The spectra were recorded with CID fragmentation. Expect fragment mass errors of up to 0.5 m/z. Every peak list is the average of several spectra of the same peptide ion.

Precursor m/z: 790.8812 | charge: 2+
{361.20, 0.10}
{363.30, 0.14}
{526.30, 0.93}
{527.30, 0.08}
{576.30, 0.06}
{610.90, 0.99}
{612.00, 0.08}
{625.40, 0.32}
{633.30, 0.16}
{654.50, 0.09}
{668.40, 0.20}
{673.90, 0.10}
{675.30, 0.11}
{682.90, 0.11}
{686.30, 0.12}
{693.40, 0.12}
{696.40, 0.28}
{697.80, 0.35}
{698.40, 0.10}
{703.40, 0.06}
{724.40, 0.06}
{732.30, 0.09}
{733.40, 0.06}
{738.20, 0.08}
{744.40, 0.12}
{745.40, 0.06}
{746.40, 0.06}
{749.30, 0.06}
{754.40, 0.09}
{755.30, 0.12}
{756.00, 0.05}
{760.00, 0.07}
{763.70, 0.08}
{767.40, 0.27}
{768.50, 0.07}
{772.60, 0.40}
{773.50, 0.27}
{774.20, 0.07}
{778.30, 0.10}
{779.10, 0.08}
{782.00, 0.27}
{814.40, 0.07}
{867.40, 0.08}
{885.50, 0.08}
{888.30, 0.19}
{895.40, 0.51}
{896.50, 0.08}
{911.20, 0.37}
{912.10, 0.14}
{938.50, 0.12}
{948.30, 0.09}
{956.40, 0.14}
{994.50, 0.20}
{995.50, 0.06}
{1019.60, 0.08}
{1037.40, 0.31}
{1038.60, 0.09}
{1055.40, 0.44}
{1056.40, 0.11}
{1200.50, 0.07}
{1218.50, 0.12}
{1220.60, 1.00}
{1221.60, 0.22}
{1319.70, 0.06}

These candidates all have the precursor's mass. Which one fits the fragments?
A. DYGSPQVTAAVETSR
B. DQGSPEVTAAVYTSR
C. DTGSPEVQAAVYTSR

C (DTGSPEVQAAVYTSR). Match counts for b and y ions: 4 for A, 12 for B and 20 for C.

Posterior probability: 0.99
Assigned peaks: 363.30 y3 | 526.30 y4 | 625.40 y5 | 696.40 y6 | 767.40 y7 | 895.40 y8 | 994.50 y9 | 1220.60 y11 | 610.90 y11 2+ | 654.50 y12 2+ | 682.90 y13 2+ | 361.20 b4 | 686.30 b7 | 814.40 b8 | 885.50 b9 | 956.40 b10 | 1055.40 b11 | 1218.50 b12 | 1319.70 b13 | 749.30 y7-H2O | 724.40 y14-H2O 2+ | 867.40 b9-H2O | 938.50 b10-H2O | 1037.40 b11-H2O | 1200.50 b12-H2O | 782.00 parent-H2O 2+ | 527.30 y4 iso1 | 768.50 y7 iso1 | 896.50 y8 iso1 | 995.50 y9 iso1 | 1038.60 b11-H2O iso1 | 1056.40 b11 iso1 | 1221.60 y11 iso1